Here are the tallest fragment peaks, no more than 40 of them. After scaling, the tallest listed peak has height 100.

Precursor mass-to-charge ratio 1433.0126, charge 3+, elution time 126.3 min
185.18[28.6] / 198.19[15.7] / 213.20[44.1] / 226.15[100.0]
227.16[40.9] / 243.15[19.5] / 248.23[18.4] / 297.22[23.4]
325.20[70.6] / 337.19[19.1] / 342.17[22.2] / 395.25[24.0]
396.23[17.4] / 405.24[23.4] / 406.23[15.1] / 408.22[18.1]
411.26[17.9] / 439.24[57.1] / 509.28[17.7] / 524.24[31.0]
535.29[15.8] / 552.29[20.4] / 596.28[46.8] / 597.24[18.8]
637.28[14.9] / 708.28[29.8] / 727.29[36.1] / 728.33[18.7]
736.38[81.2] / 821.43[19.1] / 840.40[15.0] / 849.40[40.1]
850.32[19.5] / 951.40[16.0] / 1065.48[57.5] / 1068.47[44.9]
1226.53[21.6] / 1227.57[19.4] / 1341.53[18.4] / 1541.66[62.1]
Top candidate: VILTGDHITDSTSSQDEYNQPQVNISLDSAGGNIMSNFTK [90%]
Modifications: none
Intensity explained: 56%
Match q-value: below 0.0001
From protein: Protein translocase subunit SecD (secD, P0AG91)
Residues: 319-358
Species: Escherichia coli
Precursor neutral mass: 4296.016 Da
Stretches of unproven order: V1-I2, L3-H7, T9-D10, S11-I25, S26-L27, S29-A30, G31-N33, T39-K40
Identified fragments:
185.18: a2+
198.19: y3++
213.20: b2+
248.23: y2+
395.25: y3+
509.28: y4+
596.28: y5+
597.24: y5+ isotope
708.28: a7+
727.29: y6+
728.33: y6+ isotope
736.38: b7+
821.43: a8+
840.40: y7+
849.40: b8+
850.32: b8+ isotope
1065.48: b10+
1068.47: y10+
1226.53: y12+
1227.57: y12+ isotope
1341.53: y13+
1541.66: y15+

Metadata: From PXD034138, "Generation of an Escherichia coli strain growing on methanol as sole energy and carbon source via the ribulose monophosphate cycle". The sample originates from Escherichia coli. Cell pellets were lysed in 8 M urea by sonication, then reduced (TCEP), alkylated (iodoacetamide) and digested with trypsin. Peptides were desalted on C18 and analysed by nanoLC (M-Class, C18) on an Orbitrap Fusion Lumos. Sample details: material: cells. Digest: trypsin. These spectra were measured on Orbitrap Fusion Lumos. MS2 resolution: low (0.5 m/z tolerance).